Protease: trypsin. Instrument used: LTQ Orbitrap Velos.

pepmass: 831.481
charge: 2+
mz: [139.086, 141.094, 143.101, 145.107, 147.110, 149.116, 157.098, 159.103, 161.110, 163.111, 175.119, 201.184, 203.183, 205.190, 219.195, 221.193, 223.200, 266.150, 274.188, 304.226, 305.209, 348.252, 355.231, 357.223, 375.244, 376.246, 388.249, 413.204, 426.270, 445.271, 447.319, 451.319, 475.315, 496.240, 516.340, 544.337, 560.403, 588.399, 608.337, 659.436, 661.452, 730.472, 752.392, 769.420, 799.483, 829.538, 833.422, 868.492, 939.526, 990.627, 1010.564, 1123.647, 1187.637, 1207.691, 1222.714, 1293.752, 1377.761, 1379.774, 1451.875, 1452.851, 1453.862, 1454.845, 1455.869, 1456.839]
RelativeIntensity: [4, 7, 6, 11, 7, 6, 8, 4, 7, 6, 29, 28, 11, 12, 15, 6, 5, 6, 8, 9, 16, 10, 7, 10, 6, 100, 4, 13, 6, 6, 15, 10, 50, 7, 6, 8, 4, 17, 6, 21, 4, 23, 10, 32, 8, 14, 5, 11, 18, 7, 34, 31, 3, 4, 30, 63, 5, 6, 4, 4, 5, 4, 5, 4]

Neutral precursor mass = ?
M = (m/z − 1.00728) × 2 = 1660.947 Da.

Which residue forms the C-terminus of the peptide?
Arginine [R].

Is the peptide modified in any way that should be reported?
Yes. Reportable: an iTRAQ 8-plex tag on the N-terminus and oxidation on M11.

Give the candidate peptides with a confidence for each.
  (+304.21)-AVIAAVPSVEM(+15.99)VR: confident

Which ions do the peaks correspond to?
b1 376.246, b2 475.315, y10-CH4SO 1010.564, y7-CH4SO 769.420, y11-CH4SO 1123.647, y12-CH4SO 1222.714, y1 175.119, b5 730.472, b4 659.436, y9-CH4SO 939.526, b3 588.399, cleaved tag 305.209, a2 447.319, b6 829.538, internal PSVE 413.204, a1 348.252, y3-CH4SO 357.223, precursor-CH4SO²⁺ 799.483, y2 274.188, internal VIAA 355.231, y7 833.422, a3 560.403, y11 1187.637

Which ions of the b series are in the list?
b1, b2, b3, b4, b5 and b6.

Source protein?
glutamate-1-semialdehyde 2,1-aminomutase (PTTT1_LOCUS9835, A0A8J9S1V9), residues 85 to 97.